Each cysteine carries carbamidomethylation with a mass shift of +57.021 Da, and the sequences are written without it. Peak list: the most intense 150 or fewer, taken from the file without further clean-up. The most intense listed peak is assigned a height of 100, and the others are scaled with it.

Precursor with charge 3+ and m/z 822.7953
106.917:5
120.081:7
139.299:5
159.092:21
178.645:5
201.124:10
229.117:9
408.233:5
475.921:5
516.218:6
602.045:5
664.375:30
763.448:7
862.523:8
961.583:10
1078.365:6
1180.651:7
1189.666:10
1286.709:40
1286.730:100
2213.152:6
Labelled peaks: 1286.730 y12, 664.375 y6, 1189.666 y11, 961.583 y9, 201.124 a2, 229.117 b2, 862.523 y8, 763.448 y7, 1180.651 b11
Putative peptide: EVVEPVTILEAPPMVVVGIVGYR, probability 0.90
Modifications: none | Formula: C114H188N26O32S | Theoretical neutral mass: 2465.3604 Da | Mass error: +1.5 ppm | Matched intensity: 62% | Bond coverage: 7 of 22 | Observed mass: 2465.364 Da | Residues the ladder does not order: E1-V2, V3-A11, P13-M14, G18-R23

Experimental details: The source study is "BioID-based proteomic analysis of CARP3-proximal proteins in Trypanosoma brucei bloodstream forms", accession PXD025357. The biological source of the sample is Trypanosoma brucei. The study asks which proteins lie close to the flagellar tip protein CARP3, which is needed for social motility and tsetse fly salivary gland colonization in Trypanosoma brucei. Conditions of this sample: material: cells; time: bloodstream form. Digestion: trypsin. Acquisition was done on Q Exactive. Peaks come from MaxQuant's processed lists, in which most multiply charged fragments are given as 1+.